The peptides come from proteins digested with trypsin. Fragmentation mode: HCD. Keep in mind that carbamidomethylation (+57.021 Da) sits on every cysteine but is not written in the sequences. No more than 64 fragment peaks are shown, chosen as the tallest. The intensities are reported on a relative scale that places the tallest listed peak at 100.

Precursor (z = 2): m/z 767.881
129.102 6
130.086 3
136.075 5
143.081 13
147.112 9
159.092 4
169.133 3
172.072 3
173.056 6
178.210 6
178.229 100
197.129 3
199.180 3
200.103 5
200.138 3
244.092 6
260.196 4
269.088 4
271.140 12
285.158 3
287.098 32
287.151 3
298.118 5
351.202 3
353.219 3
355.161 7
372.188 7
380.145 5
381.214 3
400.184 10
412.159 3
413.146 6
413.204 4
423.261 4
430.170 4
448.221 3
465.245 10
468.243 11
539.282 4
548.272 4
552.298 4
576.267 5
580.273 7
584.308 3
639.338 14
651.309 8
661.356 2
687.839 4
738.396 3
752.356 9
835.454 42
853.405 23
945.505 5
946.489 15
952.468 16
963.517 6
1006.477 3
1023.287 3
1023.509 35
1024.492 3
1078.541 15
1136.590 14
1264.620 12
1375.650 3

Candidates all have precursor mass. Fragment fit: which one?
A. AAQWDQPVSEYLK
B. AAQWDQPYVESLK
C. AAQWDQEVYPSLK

A, i.e. AAQWDQPVSEYLK.

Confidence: 99%
Ions assigned: y1-H2O 129.102, y1-NH3 130.086, immonium Y 136.075, b2 143.081, y1 147.112, immonium W 159.092, y2 260.196, b3 271.140, SEY internal 380.145, PVSE internal 413.204, y3 423.261, QWD internal 430.170, y4 552.298, PVSEY internal 576.267, y5 639.338, y11-H2O(2+) 687.839, y6 738.396, y7 835.454, y8-H2O 945.505, y8-NH3 946.489, y8 963.517, y9 1078.541, y10 1264.620, y11-NH3 1375.650
Probable co-eluting peptide: DGNLLAVTTADNGFK (2+), giving b2 173.056, b3 287.098, y3 351.202, b4 400.184, y4 465.245, y5 580.273, y6 651.309, y7 752.356, y8 853.405, y9 952.468, y10 1023.509, y11 1136.590